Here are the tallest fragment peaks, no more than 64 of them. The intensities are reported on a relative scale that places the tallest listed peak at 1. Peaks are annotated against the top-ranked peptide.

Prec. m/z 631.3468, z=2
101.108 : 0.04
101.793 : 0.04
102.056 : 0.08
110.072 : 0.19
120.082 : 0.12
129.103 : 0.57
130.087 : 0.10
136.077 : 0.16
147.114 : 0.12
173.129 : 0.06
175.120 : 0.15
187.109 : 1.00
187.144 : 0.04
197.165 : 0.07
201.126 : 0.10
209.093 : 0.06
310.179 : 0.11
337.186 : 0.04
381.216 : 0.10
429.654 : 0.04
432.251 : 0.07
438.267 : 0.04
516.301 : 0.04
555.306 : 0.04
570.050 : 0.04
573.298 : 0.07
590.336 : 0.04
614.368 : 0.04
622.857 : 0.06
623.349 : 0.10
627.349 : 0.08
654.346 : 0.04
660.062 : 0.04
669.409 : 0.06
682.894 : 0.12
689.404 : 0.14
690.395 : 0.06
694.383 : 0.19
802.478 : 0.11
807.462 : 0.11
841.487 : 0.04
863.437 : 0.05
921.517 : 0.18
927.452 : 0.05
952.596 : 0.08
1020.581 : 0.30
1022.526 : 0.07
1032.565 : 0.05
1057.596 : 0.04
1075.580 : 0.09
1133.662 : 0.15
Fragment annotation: 187.11 (y2) | 573.30 (y6) | 201.13 (b2) | 590.34 (b5) | 689.40 (b6) | 802.48 (b7) | 1075.58 (b10) | 654.35 (y7-H2O) | 841.49 (b8-H2O) | 1057.60 (b10-H2O) | 173.13 (a2) | 101.11 (imm(K)) | 102.06 (imm(E)) | 120.08 (imm(F))
Best match: LSFNKVIGSEPA
Match confidence: high
Other possibilities: none
Calculated mass: 1260.6714 Da | Cleavages seen: 5 of 11 | Organism: Acididesulfobacillus acetoxydans | Precursor neutral mass: 1260.679 Da | Residues whose order the peaks leave open: L1-S2, F3-K5, G8-E10, P11-A12
Another precursor seems to contribute: KLVNIAIEAYK (2+, m/z 631.38): 147.11 (y1) | 310.18 (y2) | 381.22 (y3) | 623.35 (y5) | 694.38 (y6) | 921.52 (y8) | 952.60 (b9) | 1020.58 (y9) | 1133.66 (y10)

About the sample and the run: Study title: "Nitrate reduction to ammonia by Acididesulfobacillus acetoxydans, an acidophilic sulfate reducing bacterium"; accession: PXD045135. Source species: Acididesulfobacillus acetoxydans. Sample details: strain: DSM 29876; material: cells; medium: anoxic basal medium with glycerol and yeast extract; time: mid-exponential phase; treatment: nitrate as electron acceptor (20 mM nitrate). The proteins underwent trypsin digestion. For these measurements the instrument was Orbitrap Exploris 480 and fragmentation was done by HCD.